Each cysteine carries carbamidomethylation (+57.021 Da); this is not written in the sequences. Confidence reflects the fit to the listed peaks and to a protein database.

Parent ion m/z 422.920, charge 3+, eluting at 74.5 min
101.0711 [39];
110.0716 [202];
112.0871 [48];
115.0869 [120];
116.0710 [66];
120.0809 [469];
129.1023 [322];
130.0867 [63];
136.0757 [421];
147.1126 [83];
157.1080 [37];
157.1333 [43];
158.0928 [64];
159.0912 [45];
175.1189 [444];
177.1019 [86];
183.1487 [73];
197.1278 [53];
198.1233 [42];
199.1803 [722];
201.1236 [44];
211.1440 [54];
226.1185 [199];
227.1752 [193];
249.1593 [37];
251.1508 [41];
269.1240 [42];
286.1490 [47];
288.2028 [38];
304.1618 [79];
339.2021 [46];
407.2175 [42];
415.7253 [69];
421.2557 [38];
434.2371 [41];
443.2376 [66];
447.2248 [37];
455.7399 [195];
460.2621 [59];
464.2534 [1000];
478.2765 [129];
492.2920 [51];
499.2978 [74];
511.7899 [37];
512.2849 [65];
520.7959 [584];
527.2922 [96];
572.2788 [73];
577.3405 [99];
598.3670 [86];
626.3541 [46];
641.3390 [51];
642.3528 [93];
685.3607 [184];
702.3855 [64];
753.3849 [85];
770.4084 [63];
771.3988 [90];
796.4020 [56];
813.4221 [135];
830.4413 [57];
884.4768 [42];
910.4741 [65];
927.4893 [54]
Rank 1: LILPQLERER
How sure: high
Mods: none | Chemical formula: C56H99N17O16 | Monoisotopic mass: 1265.7456 Da | Intensity explained: 62% | Bonds covered: 8 of 9 | Source protein: DNA ligase 4 (LIG4, P49917)
Assignments:
- 101.0711: imm(Q)
- 112.0871: imm(R-NH3)
- 157.1080: y1-H2O
- 158.0928: y1-NH3
- 175.1189: y1
- 183.1487: internal-LP-CO
- 198.1233: internal-PQ-CO
- 199.1803: a2
- 211.1440: internal-LP
- 226.1185: internal-PQ
- 227.1752: b2
- 286.1490: y2-H2O
- 304.1618: y2
- 339.2021: internal-LPQ
- 407.2175: y6-NH3^2
- 415.7253: y6^2
- 443.2376: y3-NH3
- 455.7399: y7-NH3^2
- 460.2621: y3
- 464.2534: y7^2
- 511.7899: y8-H2O^2
- 512.2849: y8-NH3^2
- 520.7959: y8^2
- 527.2922: internal-QLER
- 572.2788: y4-NH3
- 577.3405: y9^2
- 685.3607: y5-NH3
- 702.3855: y5
- 753.3849: internal-PQLERE
- 813.4221: y6-NH3
- 830.4413: y6
- 910.4741: y7-NH3
- 927.4893: y7

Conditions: The sample analysed here came from Homo sapiens. Digestion was done with trypsin. Fragmented using HCD.